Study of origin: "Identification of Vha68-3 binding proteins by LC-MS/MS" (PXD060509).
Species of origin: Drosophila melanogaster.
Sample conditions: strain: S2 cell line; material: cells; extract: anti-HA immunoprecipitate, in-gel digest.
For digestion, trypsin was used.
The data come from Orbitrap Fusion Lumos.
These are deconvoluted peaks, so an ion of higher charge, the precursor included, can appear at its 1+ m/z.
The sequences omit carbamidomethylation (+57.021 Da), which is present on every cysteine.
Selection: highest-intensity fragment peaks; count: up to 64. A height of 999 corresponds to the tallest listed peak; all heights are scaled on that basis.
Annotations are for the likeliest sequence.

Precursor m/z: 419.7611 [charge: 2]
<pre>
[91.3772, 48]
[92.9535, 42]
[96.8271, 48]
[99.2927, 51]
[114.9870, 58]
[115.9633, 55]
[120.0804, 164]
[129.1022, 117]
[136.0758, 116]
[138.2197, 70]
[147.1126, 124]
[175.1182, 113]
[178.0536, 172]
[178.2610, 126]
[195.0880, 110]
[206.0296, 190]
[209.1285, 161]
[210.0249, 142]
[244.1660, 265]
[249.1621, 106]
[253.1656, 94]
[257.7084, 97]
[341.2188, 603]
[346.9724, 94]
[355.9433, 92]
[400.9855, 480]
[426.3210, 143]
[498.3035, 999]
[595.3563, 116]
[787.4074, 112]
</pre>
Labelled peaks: 147.1126 y_1+ +K, 244.1660 y_2+ +P, 341.2188 y_3+ +P, 498.3035 b_4+, 595.3563 b_5+ +P, 129.1022 y_1-H2O+, 253.1656 b_2-NH3+
Best match: LRLDPPK, probability 0.80